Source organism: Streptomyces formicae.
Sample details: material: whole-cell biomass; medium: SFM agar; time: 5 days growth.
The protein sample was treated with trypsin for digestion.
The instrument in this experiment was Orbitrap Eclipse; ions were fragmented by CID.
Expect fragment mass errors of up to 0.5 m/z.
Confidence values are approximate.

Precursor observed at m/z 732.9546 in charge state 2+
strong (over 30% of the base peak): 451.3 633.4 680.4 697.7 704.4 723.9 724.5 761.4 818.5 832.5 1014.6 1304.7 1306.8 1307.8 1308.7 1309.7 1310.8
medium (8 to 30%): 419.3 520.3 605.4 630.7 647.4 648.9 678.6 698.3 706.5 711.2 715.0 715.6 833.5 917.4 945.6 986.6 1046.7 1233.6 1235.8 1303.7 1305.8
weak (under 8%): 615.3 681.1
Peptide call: (tmtpro)-NTIAGGPVK(tmtpro) (prob. 99%)
Modifications: a TMTpro tag on the N-terminus and a TMTpro tag on K9 | Formula: C53[13C]14H115N13[15N]4O18 | Calculated monoisotopic mass: 1463.8957 Da | Matched intensity: 50% | Cleavages seen: 7 of 8 | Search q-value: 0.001 | Residues the ladder does not order: P7-V8
Fragment ions: 451.3 (y1 +K(tmtpro)), 647.4 (y3 +PV), 704.4 (y4 +G), 761.4 (y5 +G), 832.5 (y6 +A), 945.6 (y7 +I), 1046.7 (y8 +T), 419.3 (b1 +(tmtpro)-N), 520.3 (b2 +T), 633.4 (b3 +I), 818.5 (b6 +AGG), 1014.6 (b8 +PV), 615.3 (b3-H2O), 605.4 (a3), 986.6 (a8), 723.9 (parent-H2O^2), 833.5 (y6 M+1)